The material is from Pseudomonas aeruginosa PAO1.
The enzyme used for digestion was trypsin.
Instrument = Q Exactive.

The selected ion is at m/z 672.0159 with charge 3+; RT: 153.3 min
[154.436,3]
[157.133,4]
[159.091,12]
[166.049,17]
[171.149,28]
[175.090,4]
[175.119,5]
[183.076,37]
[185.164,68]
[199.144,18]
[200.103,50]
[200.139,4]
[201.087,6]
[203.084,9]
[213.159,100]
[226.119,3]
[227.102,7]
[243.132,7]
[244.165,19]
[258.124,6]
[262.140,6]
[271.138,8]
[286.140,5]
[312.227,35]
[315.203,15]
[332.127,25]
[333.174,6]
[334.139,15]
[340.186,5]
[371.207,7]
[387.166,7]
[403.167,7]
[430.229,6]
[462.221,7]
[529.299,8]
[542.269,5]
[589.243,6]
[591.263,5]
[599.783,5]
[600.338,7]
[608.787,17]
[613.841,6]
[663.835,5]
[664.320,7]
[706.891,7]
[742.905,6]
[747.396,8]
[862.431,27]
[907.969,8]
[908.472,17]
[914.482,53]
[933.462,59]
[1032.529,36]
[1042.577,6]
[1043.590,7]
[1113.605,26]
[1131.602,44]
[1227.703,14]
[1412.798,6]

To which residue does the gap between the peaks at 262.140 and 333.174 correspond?
Between the peaks lies a gap of 71.034, matching alanine (A), for which the residue mass is 71.037.

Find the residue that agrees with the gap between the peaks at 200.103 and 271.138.
Gap of 71.035 observed, consistent with residue mass 71.037 for alanine (A).

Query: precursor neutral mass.
Evaluating 3 × (m/z − 1.00728) gives 2013.026 Da.

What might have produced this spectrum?
#1 AQAMEAWLAKPELLEADK (99%)

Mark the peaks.
* 159.091 = immonium W
* 183.076 = b_2-NH3
* 200.103 = b_2
* 262.140 = y_2
* 271.138 = b_3
* 332.127 = int AME
* 333.174 = y_3
* 340.186 = int PEL
* 371.207 = int AWL
* 387.166 = int EAW
* 403.167 = int AMEA
* 462.221 = y_4
* 542.269 = b_10-NH3^2
* 663.835 = b_12^2
* 706.891 = y_12^2
* 907.969 = y_16^2
* 914.482 = y_8
* 1042.577 = y_9
* 1043.590 = y_9 13C
* 1113.605 = y_10
* 1412.798 = y_12
Probable second peptide in the scan: LVVVADFAVDAPK [z=2] - b_2 213.159, y_2 244.165, b_3 312.227, y_3 315.203, y_4 430.229, y_5 529.299, y_6 600.338, y_8 862.431, y_9 933.462, y_10 1032.529, y_11 1131.602